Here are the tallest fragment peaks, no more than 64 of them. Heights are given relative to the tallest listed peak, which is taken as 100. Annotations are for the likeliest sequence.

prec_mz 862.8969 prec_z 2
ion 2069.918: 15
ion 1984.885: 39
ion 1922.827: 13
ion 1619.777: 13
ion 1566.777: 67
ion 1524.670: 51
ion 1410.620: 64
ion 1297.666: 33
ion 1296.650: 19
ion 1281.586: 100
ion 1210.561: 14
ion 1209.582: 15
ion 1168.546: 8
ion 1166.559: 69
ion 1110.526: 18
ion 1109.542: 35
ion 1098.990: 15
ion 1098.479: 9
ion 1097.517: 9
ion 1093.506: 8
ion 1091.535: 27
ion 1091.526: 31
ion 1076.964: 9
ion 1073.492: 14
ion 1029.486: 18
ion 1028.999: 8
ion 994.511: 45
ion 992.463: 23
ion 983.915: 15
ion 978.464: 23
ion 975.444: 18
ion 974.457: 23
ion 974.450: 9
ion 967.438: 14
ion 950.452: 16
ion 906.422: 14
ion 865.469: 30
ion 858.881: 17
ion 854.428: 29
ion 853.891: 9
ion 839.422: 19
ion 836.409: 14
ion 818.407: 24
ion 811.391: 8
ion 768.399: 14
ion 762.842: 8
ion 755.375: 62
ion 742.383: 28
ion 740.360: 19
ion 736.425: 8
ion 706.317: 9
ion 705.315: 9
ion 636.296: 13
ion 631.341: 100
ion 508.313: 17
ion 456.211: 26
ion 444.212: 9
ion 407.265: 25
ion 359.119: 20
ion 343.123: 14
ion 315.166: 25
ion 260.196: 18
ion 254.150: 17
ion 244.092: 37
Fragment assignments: {"y2 +LK": 260.196, "y3 +F": 407.265, "y4 +T": 508.313, "y6 +DL": 736.425, "y7 +E": 865.469, "y8 +E": 994.511, "y9 +D": 1109.542, "y10 +G": 1166.559, "y11 +D": 1281.586, "y12 +E": 1410.620, "y13 +N": 1524.670, "y13²⁺": 762.842, "b3 +SLN": 315.166, "b4 +E": 444.212, "y9-H2O": 1091.526, "parent-H2O²⁺": 853.891, "internal-NED": 359.119}
Proposed sequence: SLNEDGDEEDLTFLK
How sure: 99%
Formula: C73H113N17O31
Calculated mass: 1723.7788 Da
Source protein: fructose-2,6-bisphosphate 2-phosphatase (SMACR_08713, A0A8S8ZIY7)
Protein positions: 179-193
Precursor neutral mass: 1723.779 Da
Order not shown by the fragments: S1-L2, D10-L11, L14-K15

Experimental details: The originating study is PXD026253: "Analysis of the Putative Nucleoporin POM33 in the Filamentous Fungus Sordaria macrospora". Sample: Sordaria macrospora. Sample conditions: material: mycelium; medium: biomalt maize medium (BMM), liquid; time: 3 days growth; extract: anti-TagRFP-T pulldown, in-gel tryptic digest. Proteins were subjected to digestion with trypsin. Instrument of acquisition: Q Exactive HF. Charge deconvolution was applied to those fragments whose charge was readable.